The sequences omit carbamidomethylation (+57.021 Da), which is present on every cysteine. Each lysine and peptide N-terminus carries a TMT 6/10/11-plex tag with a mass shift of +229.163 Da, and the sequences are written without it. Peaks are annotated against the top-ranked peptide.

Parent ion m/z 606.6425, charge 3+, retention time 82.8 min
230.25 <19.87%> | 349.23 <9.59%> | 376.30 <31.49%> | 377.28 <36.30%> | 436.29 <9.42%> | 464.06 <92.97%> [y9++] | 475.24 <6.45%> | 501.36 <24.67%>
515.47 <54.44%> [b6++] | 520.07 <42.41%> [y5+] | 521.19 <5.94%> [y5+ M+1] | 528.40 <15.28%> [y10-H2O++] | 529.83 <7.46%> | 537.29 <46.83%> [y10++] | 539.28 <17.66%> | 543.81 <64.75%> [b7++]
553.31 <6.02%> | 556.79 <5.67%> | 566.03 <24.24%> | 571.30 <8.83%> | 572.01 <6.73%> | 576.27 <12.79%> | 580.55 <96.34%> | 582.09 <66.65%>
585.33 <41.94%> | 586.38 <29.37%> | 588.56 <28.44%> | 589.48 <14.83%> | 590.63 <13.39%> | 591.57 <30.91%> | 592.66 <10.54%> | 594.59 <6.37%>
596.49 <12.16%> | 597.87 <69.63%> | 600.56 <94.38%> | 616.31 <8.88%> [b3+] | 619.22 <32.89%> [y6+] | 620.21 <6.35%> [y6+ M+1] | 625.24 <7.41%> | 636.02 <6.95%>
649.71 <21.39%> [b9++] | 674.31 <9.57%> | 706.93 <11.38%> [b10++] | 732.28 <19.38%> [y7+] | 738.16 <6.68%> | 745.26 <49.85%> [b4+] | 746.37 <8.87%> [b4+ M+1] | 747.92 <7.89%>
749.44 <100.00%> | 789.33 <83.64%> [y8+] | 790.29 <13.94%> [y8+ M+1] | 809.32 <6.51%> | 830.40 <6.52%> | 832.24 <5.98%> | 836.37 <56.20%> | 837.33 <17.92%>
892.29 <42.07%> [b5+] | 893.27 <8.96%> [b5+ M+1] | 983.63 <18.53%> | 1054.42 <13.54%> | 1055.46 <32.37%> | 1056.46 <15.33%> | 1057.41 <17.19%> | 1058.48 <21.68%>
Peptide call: AWEEFHGLVNSSGR - confident
Precursor error: -0.1 ppm
Bond coverage: 8 of 13
From protein: Eukaryotic translation initiation factor 4E type 2 (Eif4e2, D3Z729)
Position in protein: 223-236
Organism: Mus musculus
Neutral mass: 1816.906 Da

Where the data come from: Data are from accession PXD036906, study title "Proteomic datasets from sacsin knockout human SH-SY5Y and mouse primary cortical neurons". Biological source: Mus musculus. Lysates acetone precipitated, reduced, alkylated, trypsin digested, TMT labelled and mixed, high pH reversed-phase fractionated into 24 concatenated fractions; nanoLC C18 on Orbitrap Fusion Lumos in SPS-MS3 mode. Protein digestion was performed with trypsin. Peptides were fragmented with CID. Fragment m/z values are accurate only to about 0.5.